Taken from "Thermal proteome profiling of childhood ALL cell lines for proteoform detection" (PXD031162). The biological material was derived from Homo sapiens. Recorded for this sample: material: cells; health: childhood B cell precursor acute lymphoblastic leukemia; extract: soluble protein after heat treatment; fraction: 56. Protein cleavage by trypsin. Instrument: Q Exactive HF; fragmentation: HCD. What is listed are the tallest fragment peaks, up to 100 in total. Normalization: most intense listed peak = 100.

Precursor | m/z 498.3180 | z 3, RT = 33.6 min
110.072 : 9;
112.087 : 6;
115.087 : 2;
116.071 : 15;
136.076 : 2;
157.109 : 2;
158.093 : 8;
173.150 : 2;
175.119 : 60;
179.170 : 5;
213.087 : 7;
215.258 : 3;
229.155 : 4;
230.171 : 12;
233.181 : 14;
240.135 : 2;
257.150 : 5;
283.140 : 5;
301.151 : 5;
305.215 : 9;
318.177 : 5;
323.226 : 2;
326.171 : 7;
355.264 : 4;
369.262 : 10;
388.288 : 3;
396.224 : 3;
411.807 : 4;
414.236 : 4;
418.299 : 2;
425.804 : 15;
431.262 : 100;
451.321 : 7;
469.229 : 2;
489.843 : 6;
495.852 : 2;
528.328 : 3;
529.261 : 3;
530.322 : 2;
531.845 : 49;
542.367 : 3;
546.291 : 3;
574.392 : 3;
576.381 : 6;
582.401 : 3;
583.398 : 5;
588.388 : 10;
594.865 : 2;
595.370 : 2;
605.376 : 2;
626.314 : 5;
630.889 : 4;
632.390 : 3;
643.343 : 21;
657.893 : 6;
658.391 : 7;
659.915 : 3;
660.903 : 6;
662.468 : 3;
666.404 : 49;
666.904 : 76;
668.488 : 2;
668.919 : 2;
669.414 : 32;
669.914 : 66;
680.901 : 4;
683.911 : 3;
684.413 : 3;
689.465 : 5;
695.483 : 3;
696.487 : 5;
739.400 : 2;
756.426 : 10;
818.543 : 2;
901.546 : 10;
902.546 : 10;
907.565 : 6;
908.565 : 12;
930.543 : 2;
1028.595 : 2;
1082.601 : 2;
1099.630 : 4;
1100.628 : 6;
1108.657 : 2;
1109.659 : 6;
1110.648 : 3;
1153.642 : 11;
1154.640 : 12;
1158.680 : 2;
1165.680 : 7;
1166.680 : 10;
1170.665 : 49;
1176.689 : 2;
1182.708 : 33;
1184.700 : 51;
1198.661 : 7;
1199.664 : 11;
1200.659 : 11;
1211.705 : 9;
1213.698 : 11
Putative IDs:
  [TMTpro]-K[TMTpro]LPDLE[Methyl]R [likely, 70%]
  [TMTpro]-K[TMTpro]LPDIE[Methyl]R [unlikely, 20%]
The sequence fits with Ile and with Leu.
Precursor neutral mass: 1491.932 Da
Peak annotations for the first candidate: 112.087: Imm-R-NH3 | 157.109: y1-H2O | 158.093: y1-NH3 | 175.119: y1 | 301.151: y2-NH3 | 305.215: whole tag | 318.177: y2 | 326.171: int. LPD | 369.262: b1++ | 414.236: y3-NH3 | 425.804: b2++ | 431.262: y3 | 469.229: int. PDLE[Methyl] | 529.261: y4-NH3 | 531.845: b4++ | 546.291: y4 | 588.388: b5++ | 626.314: y5-NH3 | 643.343: y5 | 659.915: b6++ | 739.400: y6-NH3 | 756.426: y6